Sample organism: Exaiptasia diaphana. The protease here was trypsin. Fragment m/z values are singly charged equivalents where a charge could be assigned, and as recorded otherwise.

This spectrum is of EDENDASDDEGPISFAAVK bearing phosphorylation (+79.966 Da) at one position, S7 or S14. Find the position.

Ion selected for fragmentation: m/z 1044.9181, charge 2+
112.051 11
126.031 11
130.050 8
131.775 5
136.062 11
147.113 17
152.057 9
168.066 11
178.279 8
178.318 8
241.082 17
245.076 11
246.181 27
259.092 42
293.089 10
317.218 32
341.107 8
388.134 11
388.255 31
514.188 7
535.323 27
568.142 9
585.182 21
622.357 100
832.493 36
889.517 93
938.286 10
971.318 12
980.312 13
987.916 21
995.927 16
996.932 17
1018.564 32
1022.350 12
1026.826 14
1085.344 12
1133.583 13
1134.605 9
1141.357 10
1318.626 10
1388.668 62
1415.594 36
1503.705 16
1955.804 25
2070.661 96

EDENDAS(+79.97)DDEGPISFAAVK, with S7 as the site. What is seen for y6 at 622.357, y8 at 832.493 and y9 at 889.517 fits S7 and does not fit S14.

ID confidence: near certain
Annotation: y6 (622.357), y9 (889.517), y14-H3PO4 (1388.668), y8 (832.493), y3 (317.218), y10 (1018.564), y4 (388.255), y5 (535.323), y2 (246.181), b5-H2O (585.182), y1 (147.113), p-H3PO4 2+ (995.927), y15-H3PO4 (1503.705), y11 (1133.583), b2 (245.076)